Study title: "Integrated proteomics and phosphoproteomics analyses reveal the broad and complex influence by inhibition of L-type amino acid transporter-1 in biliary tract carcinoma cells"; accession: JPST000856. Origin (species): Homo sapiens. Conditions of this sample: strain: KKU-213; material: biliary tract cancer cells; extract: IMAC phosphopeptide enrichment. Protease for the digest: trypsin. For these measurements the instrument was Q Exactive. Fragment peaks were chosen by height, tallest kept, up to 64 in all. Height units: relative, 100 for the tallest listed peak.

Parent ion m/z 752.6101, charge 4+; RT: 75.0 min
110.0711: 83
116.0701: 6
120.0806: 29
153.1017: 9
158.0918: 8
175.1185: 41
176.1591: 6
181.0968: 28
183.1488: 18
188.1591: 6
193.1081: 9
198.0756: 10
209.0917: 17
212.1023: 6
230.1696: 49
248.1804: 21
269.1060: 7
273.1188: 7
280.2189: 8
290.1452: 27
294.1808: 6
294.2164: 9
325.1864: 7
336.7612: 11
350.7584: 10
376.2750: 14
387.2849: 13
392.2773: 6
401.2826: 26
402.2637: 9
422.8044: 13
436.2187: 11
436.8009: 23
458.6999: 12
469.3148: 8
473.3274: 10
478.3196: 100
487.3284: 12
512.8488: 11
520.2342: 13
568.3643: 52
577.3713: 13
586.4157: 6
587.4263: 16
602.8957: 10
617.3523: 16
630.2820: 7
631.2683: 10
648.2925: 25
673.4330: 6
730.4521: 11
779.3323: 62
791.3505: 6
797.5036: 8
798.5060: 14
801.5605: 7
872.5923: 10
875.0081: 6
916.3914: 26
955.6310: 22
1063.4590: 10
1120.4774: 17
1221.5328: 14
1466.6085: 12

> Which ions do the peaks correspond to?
[(110.0711, "imm H"), (120.0806, "imm F"), (158.0918, "y1-NH3"), (175.1185, "y1"), (230.1696, "tag ion"), (269.1060, "int. HM"), (273.1188, "y2-NH3"), (290.1452, "y2"), (294.2164, "b1²⁺"), (325.1864, "int. PLGG"), (350.7584, "b2²⁺"), (392.2773, "b3-H2O²⁺"), (401.2826, "b3²⁺"), (436.8009, "b4²⁺"), (458.6999, "y7²⁺"), (478.3196, "b5-H3PO4²⁺"), (520.2342, "y4"), (587.4263, "b1"), (617.3523, "b7-H3PO4²⁺"), (630.2820, "y5-H2O"), (631.2683, "y5-NH3"), (648.2925, "y5"), (779.3323, "y6"), (801.5605, "b3"), (872.5923, "b4"), (916.3914, "y7"), (955.6310, "b5-H3PO4"), (1063.4590, "y8"), (1120.4774, "y9"), (1221.5328, "y10"), (1466.6085, "y13")]

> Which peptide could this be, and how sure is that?
  [TMT6plex]-K[TMT6plex]LTAT[Phospho]PT[Phospho]PLGGMTGFHMQTEDR (confidence 99%)

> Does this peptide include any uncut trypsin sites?
1 left uncut: after K1.

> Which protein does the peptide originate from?
Splicing factor 3B subunit 1 (SF3B1, O75533), residues 430 to 451.